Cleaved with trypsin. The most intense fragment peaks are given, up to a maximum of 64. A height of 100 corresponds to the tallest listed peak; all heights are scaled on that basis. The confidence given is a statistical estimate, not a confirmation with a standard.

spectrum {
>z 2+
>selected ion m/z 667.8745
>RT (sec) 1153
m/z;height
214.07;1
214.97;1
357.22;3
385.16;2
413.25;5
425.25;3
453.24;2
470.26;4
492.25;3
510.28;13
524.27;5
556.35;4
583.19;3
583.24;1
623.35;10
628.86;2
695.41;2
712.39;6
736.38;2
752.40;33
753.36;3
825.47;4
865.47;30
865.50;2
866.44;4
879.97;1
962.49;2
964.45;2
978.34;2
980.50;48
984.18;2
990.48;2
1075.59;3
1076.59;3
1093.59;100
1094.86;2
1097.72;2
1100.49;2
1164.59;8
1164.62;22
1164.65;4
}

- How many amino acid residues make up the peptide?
  Residue count: 11.

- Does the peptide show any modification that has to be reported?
  Yes, it is modified: carbamidomethylation on the N-terminus.

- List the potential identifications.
  * (+57.02)-LALDLEIATYR (highly likely)

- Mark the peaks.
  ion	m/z
y5	623.35
y6	752.40
y7	865.47
y8	980.50
y9	1093.59
y10	1164.62
b4	470.26
b6	712.39
b7	825.47
y4-18	492.25
y8-18	962.49
y9-18	1075.59
y9-18 isotope	1076.59

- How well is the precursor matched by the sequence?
  Referenced to the computed m/z of 667.8694, the error is +7.7 ppm.

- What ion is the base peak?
  mz=1093.59; ion=y9; description=the last 9 residues (LDLEIATYR), charge 1+